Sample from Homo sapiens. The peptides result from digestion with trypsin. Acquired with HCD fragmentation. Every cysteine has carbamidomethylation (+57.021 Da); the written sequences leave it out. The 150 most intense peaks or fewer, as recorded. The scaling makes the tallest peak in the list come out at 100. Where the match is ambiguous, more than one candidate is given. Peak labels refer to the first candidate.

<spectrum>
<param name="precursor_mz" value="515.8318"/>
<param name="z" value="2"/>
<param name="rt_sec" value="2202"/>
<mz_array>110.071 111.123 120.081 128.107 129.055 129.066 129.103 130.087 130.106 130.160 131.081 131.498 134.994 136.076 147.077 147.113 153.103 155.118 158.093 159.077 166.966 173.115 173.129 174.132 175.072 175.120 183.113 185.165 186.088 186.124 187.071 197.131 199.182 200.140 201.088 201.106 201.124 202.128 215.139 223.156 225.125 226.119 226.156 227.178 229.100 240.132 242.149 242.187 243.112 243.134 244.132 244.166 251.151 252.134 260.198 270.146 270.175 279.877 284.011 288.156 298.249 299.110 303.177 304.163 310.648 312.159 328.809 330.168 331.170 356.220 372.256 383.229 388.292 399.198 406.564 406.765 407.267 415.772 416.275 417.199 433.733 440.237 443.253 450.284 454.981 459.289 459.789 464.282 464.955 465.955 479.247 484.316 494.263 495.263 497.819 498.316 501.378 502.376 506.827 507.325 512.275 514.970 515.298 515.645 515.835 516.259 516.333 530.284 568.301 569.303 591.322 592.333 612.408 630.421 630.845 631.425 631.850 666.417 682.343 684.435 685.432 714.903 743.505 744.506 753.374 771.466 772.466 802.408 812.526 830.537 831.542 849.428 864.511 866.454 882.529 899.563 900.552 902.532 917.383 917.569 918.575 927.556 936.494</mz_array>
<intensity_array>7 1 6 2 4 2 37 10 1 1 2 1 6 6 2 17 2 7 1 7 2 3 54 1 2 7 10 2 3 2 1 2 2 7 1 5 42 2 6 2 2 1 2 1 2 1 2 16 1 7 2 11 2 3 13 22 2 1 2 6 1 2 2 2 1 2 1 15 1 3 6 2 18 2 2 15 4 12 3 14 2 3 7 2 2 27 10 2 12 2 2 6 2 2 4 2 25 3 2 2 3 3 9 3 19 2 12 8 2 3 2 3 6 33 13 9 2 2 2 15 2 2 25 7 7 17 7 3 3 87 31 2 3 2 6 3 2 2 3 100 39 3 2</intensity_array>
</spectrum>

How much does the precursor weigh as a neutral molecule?
The calculation (m/z − 1.00728) × 2 returns 1029.649 Da.

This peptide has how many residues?
Its length is 9 residues.

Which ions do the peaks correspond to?
y1 +K 147.113 | y2 +L 260.198 | y3 +K 388.292 | y4 +I 501.378 | y5 +E 630.421 | y6 +L 743.505 | y6^2+ 372.256 | y7 +S 830.537 | y7^2+ 415.772 | y8 +S 917.569 | y8^2+ 459.289 | b2 +IS 201.124 | b3 +S 288.156 | b5 +LE 530.284 | b7 +IK 771.466 | y1-H2O 129.103 | y1-NH3 130.087 | y2-H2O 242.187 | y5-H2O 612.408 | y7-H2O 812.526 | y7-H2O^2+ 406.765 | y8-H2O 899.563 | y8-NH3 900.552 | y8-H2O^2+ 450.284 | b2-H2O 183.113 | b3-H2O 270.146 | b4-H2O 383.229 | b5-H2O 512.275 | a2 173.129 | precursor-H2O^2+ 506.827 | int(SS-CO) 147.077 | int(SS) 175.072 | int(LE-CO) 215.139 | int(LE-H2O) 225.125 | int(LE) 243.134 | int(SLE-H2O) 312.159 | int(SLE) 330.168 | int(LEI) 356.220 | int(SSLE) 417.199 | int(SLEI) 443.253 | int(LEIK) 484.316 | y1-H2O iso1 130.106 | a2 iso1 174.132 | b2 iso1 202.128 | int(SLE) iso1 331.170 | y7-H2O^2+ iso1 407.267 | y7^2+ iso1 416.275 | y8^2+ iso1 459.789 | precursor-H2O^2+ iso1 507.325 | y5 iso1 631.425 | y6 iso1 744.506 | b7 iso1 772.466 | y7 iso1 831.542 | y8 iso1 918.575

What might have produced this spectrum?
ISSLEIKLK (near certain)

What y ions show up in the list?
y1, y2, y3, y4, y5, y6, y7 and y8.